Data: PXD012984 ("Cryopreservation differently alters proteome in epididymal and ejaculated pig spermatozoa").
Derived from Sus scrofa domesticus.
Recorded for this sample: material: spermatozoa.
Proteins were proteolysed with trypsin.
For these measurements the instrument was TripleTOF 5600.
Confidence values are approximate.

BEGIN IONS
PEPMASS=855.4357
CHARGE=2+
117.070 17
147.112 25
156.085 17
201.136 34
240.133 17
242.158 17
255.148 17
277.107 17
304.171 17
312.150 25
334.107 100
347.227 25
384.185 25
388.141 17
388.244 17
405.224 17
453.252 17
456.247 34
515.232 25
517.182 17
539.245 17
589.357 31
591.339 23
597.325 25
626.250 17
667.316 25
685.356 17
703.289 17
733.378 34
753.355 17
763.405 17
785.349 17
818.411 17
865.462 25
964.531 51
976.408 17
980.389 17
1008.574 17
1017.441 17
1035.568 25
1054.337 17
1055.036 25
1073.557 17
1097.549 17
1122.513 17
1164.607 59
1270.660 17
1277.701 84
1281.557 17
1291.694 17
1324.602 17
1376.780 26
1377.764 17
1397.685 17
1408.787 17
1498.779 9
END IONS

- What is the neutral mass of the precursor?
  1708.857 Da; that is (m/z − 1.00728) times 2.

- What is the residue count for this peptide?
  Number of residues: 15.

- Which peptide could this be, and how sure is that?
  1. ADM(ox)VIEAVFEELSLK (0.99)

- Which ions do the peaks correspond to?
  334.11 b3, 1277.70 y11, 1164.61 y10, 964.53 y8, 589.36 y5, 1376.78 y12, 1035.57 y9, 147.11 y1, 347.23 y3, 865.46 y7